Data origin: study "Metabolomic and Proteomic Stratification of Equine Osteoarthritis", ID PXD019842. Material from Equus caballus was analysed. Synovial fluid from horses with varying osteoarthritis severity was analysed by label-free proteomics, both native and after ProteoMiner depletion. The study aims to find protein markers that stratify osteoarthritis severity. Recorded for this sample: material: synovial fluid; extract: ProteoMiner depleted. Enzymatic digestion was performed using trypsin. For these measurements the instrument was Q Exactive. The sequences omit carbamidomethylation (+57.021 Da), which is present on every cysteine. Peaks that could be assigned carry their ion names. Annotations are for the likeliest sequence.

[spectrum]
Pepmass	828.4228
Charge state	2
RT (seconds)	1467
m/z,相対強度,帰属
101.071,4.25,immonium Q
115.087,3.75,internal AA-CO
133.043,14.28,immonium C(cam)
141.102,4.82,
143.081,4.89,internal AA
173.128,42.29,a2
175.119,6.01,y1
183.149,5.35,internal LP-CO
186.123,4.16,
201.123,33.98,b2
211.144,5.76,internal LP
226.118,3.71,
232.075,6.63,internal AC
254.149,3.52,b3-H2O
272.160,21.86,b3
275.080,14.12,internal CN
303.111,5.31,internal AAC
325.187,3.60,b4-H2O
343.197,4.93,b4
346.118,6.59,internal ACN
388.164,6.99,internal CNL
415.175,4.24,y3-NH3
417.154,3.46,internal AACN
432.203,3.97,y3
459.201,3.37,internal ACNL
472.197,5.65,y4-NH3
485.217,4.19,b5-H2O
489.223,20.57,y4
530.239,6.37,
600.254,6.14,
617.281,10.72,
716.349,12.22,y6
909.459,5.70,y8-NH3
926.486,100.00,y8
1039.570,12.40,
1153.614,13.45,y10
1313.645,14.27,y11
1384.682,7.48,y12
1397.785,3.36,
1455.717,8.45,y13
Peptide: TVAACNLPIVQGPCR
Confidence: 99%
Mods: only the fixed ones; Formula: C69H118N22O21S2; Precursor mass error: +1.6 ppm; Bonds covered: 9 of 14; Order not fixed by the main ion series: T1-V2, N6-L7, P8-I9, V10-Q11, P13-C14